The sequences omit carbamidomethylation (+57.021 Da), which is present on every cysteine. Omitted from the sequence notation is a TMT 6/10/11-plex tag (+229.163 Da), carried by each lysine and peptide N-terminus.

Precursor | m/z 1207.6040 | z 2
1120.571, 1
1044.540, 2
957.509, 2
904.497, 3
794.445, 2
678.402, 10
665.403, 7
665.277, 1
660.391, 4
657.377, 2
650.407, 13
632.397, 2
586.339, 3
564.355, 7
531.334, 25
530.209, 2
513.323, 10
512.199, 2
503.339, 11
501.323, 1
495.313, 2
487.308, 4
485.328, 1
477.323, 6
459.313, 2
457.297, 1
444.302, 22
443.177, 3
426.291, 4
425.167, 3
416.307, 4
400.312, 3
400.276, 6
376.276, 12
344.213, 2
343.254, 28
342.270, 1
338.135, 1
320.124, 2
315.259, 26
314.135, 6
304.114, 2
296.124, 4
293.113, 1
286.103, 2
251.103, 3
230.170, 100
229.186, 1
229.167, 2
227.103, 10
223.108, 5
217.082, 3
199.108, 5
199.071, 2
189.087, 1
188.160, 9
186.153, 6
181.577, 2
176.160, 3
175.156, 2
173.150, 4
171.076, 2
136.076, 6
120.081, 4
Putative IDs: {"ITSFPESESYSYETSTK": "high, 99%"}
Mods: only the fixed ones | Calculated mass: 2413.1942 Da | Precursor mass error: -0.3 ppm | Explained intensity: 85% | Cleavages seen: 13 of 16 | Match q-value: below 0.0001 | Source protein: Microtubule-associated protein 1B (Map1b, P14873) | Taxon: Mus musculus | Observed mass: 2413.193 Da | Residues whose order the peaks leave open: P5-E6, S7-E8, S9-Y10
Peak identities:
120.081,Imm-F
136.076,Imm-Y
171.076,TS-H2O internal
189.087,TS internal
199.071,ES-H2O internal
199.108,PE-CO internal
217.082,ES internal
223.108,SY-CO internal
227.103,PE internal
230.170,cleaved tag
251.103,SY internal
286.103,SES-H2O internal
293.113,YE internal
296.124,PES-H2O internal
304.114,SES internal
314.135,PES internal
315.259,a1
320.124,SYS-H2O internal
338.135,SYS internal
343.254,b1
376.276,y1
416.307,a2
426.291,b2-H2O
443.177,PESE internal
444.302,b2
459.313,y2-H2O
477.323,y2
503.339,a3
513.323,b3-H2O
530.209,PESES internal
531.334,b3
564.355,y3
650.407,a4
660.391,b4-H2O
665.403,y4
678.402,b4
794.445,y5
904.497,b6
957.509,y6
1044.540,y7
1120.571,b8

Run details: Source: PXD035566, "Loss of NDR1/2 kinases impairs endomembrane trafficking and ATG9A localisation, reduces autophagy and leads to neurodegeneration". The sample was sourced from Mus musculus. Recorded for this sample: strain: C57BL/6J background; material: hippocampus; time: postnatal day 20; extract: total proteome (phospho-enrichment flow-through), high-pH reversed-phase fraction; tmt mix: 5 control and 5 Ndr1/2 double knockout hippocampi; fraction: high-pH fraction 4. For digestion, trypsin was used. Fragmentation by HCD; spectra measured on Orbitrap Eclipse.